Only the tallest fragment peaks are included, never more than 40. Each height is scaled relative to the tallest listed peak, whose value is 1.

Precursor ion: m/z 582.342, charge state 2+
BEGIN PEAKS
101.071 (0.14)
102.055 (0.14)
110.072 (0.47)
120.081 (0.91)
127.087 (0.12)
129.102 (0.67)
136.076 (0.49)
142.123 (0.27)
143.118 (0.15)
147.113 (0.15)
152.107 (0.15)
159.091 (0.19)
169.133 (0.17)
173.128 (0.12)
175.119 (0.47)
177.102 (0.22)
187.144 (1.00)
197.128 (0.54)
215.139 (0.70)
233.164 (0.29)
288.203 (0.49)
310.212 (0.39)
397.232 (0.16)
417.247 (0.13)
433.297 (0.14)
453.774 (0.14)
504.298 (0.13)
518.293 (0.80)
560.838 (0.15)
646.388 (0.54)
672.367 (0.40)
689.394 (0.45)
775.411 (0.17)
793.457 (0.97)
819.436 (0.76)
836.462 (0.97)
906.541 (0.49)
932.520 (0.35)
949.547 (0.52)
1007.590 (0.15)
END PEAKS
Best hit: LTIFK[Carbamyl]TELR
Confidence: 0.50
Not ruled out: [Carbamyl]-LTIFKTELR, probability 0.40
The doubt is over which residue is modified.
Source protein: Apolipoprotein B-100 (APOB, P04114)
Residues: 4036-4044
Organism: Homo sapiens
Measured neutral mass: 1162.669 Da
Peak assignments (first sequence):
  102.06 E immonium
  120.08 F immonium
  175.12 y1
  187.14 a2
  197.13 b2-18
  215.14 b2
  288.20 y2
  310.21 b3-18
  417.25 y3
  518.29 y4
  646.39 b5
  672.37 y5-17
  689.39 y5
  819.44 y6-17
  836.46 y6
  932.52 y7-17
  949.55 y7

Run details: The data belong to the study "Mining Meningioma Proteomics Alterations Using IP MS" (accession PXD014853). Taxonomy: Homo sapiens. Recorded for this sample: material: brain tumor tissue lysate; treatment: immunoprecipitation with anti-ANXA2 antibody; extract: ANXA2 immunoprecipitate, SDS-PAGE separated. The protease here was trypsin. The spectra come from Q Exactive, and fragmentation was by HCD.